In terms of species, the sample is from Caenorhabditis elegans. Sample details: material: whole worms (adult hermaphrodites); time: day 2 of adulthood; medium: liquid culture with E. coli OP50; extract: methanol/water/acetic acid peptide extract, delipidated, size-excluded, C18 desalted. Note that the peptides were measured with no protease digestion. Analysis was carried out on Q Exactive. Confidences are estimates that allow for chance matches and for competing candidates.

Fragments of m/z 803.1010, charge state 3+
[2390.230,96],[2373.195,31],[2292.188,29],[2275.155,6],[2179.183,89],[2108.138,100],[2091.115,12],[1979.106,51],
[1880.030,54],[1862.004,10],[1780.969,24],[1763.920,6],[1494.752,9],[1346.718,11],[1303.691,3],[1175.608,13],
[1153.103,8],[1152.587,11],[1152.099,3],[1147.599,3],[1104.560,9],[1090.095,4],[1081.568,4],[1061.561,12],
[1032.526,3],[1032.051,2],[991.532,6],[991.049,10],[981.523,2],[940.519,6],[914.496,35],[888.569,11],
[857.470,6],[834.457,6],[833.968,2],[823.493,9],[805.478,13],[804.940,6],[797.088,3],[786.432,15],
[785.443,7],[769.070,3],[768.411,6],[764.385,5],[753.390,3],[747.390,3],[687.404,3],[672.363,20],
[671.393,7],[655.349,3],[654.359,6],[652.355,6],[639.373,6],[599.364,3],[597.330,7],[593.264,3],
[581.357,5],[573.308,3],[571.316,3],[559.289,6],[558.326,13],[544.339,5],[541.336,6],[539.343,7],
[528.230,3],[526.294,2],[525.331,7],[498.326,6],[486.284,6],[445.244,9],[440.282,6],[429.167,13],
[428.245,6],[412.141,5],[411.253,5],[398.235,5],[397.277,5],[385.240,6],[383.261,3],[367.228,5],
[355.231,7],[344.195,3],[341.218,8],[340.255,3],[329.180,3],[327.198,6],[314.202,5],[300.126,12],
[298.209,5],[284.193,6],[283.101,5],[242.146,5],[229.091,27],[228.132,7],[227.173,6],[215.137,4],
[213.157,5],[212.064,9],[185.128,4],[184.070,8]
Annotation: internal AL at 185.128 | b2-NH3 at 212.064 | internal IL at 227.173 | b2 at 229.091 | internal GAL at 242.146 | b3-NH3 at 283.101 | b3 at 300.126 | b4-NH3 at 412.141 | b4 at 429.167 | b5 at 528.230 | y5 at 558.326 | y12++ at 652.355 | y6-H2O at 655.349 | b13++ at 747.390 | y7 at 786.432 | prec-H2O+++ at 797.088 | y15++ at 833.968 | y8 at 857.470 | y9 at 914.496 | y17++ at 940.519 | y18-NH3++ at 981.523 | y10 at 1061.561 | y20-NH3++ at 1081.568 | y20++ at 1090.095 | b10 at 1104.560 | y11 at 1175.608 | y12 at 1303.691 | b12 at 1346.718 | y16-NH3 at 1763.920 | y16 at 1780.969 | y17-H2O at 1862.004 | y17 at 1880.030 | y18 at 1979.106 | y19-NH3 at 2091.115 | y19 at 2108.138 | y20 at 2179.183
ID: NNAEVVNHILKNFGALDRLGDV-(amid) (0.99)
Mods: amidation on the C-terminus | Mass error: +1.8 ppm | Backbone bonds with an ion: 13 of 21 | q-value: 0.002 | Protein: Pigment dispersing factor homolog pdf-2 (pdf-2, G5EGC3) | Species: Caenorhabditis elegans | Observed mass: 2406.281 Da | Residues whose order the peaks leave open: H8-L10, L16-D17, R18-V22